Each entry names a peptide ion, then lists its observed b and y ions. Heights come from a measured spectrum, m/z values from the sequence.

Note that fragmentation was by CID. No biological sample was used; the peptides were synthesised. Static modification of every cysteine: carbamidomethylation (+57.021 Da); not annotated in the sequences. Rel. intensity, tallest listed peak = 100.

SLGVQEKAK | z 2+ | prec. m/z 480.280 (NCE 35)
147.113	20	y_1
201.123	33	b_2
218.150	5	y_2
238.147	2	y_4 2+
258.145	20	b_3
302.177	20	y_5 2+
346.245	15	y_3
351.711	11	y_6 2+
357.213	9	b_4
371.708	13	b_7 2+
380.222	77	y_7 2+
407.227	10	b_8 2+
436.764	44	y_8 2+
475.287	23	y_4
485.272	5	b_5
603.346	41	y_5
614.314	24	b_6
702.414	10	y_6
742.409	8	b_7
759.436	100	y_7
813.446	75	b_8
872.520	1	y_8

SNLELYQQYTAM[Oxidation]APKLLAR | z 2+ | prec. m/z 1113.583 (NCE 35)
315.166	1	b_3
359.240	6	y_3
444.209	5	b_4
472.324	12	y_4
544.318	5	y_10 2+
557.293	13	b_5
600.419	4	y_5
689.879	5	y_12 2+
697.472	100	y_6
720.356	16	b_6
753.909	5	y_13 2+
768.509	59	y_7
835.440	24	y_14 2+
848.415	9	b_7
891.982	91	y_15 2+
915.544	26	y_8
956.503	13	y_16 2+
976.473	21	b_8
986.582	42	y_9
991.009	11	b_17 2+
1013.046	16	y_17 2+
1026.527	6	b_18 2+
1087.629	65	y_10
1139.537	11	b_9
1240.584	10	b_10
1250.693	72	y_11
1311.622	6	b_11
1378.751	57	y_12
1458.657	5	b_12
1506.810	55	y_13
1529.694	19	b_13
1626.747	1	b_14
1669.873	25	y_14
1782.957	8	y_15
1867.926	10	b_16
1912.000	3	y_16
1981.010	6	b_17

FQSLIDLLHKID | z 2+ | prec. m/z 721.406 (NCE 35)
247.129	3	y_2
276.134	7	b_2
363.166	5	b_3
375.224	7	y_3
427.243	3	y_7 2+
476.250	6	b_4
512.283	11	y_4
534.298	1	b_9 2+
540.327	5	y_9 2+
583.843	13	y_10 2+
589.334	11	b_5
598.345	46	b_10 2+
625.367	14	y_5
654.887	100	b_11 2+
704.361	51	b_6
738.451	10	y_6
817.445	4	b_7
853.478	16	y_7
930.529	6	b_8
966.562	17	y_8
1067.588	14	b_9
1079.646	6	y_9
1166.678	17	y_10
1195.683	10	b_10
1308.767	1	b_11

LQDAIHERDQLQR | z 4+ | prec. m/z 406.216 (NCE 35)
152.092	1	y_2 2+
175.119	1	y_1
242.150	5	b_2
272.488	1	y_6 3+
303.178	1	y_2
315.502	1	y_7 3+
339.682	1	b_6 2+
357.177	1	b_3
360.181	1	b_9 3+
361.188	8	y_8 3+
398.883	3	y_9 3+
416.262	1	y_3
422.562	7	y_10 3+
428.214	1	b_4
440.562	1	b_11 3+
460.904	100	y_11 3+
472.749	7	y_7 2+
482.254	1	b_8 2+
483.248	1	b_12 3+
503.590	29	y_12 3+
539.767	1	b_9 2+
541.279	12	y_8 2+
541.298	12	b_5
544.320	1	y_4
597.821	2	y_9 2+
603.797	1	b_10 2+
633.339	2	y_10 2+
659.347	1	y_5
660.339	1	b_11 2+
678.357	1	b_6
690.853	1	y_11 2+

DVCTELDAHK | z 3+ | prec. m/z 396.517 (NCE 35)
147.113	1	y_1
178.108	1	y_3 2+
215.103	13	b_2
235.622	1	y_4 2+
284.172	1	y_2
292.164	3	y_5 2+
355.209	2	y_3
375.133	7	b_3
407.209	12	y_7 2+
470.236	3	y_4
476.181	1	b_4
487.224	100	y_8 2+
521.219	1	b_9 2+
583.320	2	y_5
605.224	1	b_5
712.362	1	y_6
718.308	1	b_6
813.410	1	y_7
833.335	1	b_7

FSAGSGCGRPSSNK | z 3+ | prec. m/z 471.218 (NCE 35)
147.113	1	y_1
218.114	1	y_4 2+
235.108	16	b_2
261.156	1	y_2
306.145	15	b_3
344.690	1	y_6 2+
348.188	1	y_3
363.166	1	b_4
373.201	2	y_7 2+
435.220	3	y_4
450.198	4	b_5
453.217	9	y_8 2+
481.727	6	y_9 2+
489.217	3	b_10 2+
507.220	1	b_6
525.243	8	y_10 2+
532.273	6	y_5
532.733	1	b_11 2+
553.754	43	y_11 2+
576.249	1	b_12 2+
589.273	100	y_12 2+
632.789	27	y_13 2+
633.270	27	b_13 2+
688.374	1	y_6
724.272	4	b_8
880.373	1	b_9
1049.479	1	y_10

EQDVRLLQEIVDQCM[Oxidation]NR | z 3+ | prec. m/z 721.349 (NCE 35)
218.602	1	y_3 2+
258.108	4	b_2
289.162	6	y_2
298.618	1	y_4 2+
362.647	5	y_5 2+
371.198	4	b_6 2+
373.135	1	b_3
420.160	12	y_6 2+
427.740	2	b_7 2+
436.197	12	y_3
469.695	20	y_7 2+
472.204	1	b_4
491.769	6	b_8 2+
526.237	6	y_8 2+
556.291	36	b_9 2+
590.758	7	y_9 2+
596.228	35	y_4
612.833	85	b_10 2+
628.305	3	b_5
654.787	13	y_10 2+
662.367	37	b_11 2+
711.329	3	y_11 2+
724.286	1	y_5
741.389	2	b_6
767.871	1	y_12 2+
783.910	24	b_13 2+
839.313	100	y_6
845.922	2	y_13 2+
854.473	11	b_7
863.925	13	b_14 2+
895.456	3	y_14 2+
937.443	6	b_15 2+
938.382	77	y_7
952.969	15	y_15 2+
982.532	6	b_8
994.464	11	b_16 2+
1016.999	2	y_16 2+
1051.466	5	y_8
1111.574	7	b_9
1180.509	3	y_9
1224.658	10	b_10
1308.567	1	y_10
1323.727	6	b_11
1421.651	1	y_11
1438.754	2	b_12
1534.735	1	y_12
1566.812	1	b_13